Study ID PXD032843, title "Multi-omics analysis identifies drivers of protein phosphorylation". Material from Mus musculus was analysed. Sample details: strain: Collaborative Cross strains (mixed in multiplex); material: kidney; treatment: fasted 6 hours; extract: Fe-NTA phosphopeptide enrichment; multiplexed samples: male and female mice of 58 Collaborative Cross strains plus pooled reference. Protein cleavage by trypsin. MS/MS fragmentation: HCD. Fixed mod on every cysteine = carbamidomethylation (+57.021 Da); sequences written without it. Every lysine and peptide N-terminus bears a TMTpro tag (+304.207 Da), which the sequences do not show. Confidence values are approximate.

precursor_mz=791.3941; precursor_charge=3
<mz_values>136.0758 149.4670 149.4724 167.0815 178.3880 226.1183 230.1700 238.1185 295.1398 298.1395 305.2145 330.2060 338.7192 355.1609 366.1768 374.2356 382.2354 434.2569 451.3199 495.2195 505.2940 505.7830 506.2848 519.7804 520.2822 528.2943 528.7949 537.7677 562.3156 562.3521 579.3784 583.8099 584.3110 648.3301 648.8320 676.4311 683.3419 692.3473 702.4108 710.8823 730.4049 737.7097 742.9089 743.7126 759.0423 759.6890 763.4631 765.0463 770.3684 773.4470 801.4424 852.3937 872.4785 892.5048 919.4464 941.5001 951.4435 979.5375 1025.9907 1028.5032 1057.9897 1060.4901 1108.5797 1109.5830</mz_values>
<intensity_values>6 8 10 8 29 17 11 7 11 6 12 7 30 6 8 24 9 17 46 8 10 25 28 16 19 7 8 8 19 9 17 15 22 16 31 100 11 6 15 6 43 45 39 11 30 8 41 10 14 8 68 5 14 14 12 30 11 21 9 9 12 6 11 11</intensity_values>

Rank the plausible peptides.
EAGPAAAS[Phospho]PQESESPQK (near certain, 99%)

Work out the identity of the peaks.
m/z 676.4311: y3
m/z 801.4424: b6
m/z 451.3199: y1
m/z 730.4049: b5
m/z 763.4631: y4
m/z 941.5001: b8-98
m/z 338.7192: y3(2+)
m/z 979.5375: y6
m/z 562.3156: b3
m/z 226.1183: int(PQ)
m/z 579.3784: y2
m/z 434.2569: b1
m/z 702.4108: a5
m/z 892.5048: y5
m/z 872.4785: b7
m/z 305.2145: whole tag
m/z 1109.5830: y7 iso1
m/z 1108.5797: y7
m/z 505.2940: b2
m/z 382.2354: y4(2+)
m/z 562.3521: y2-17
m/z 773.4470: a6
m/z 330.2060: y3-17(2+)
m/z 355.1609: int(PQE)

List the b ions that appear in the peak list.
b1, b2, b3, b5, b6 and b7.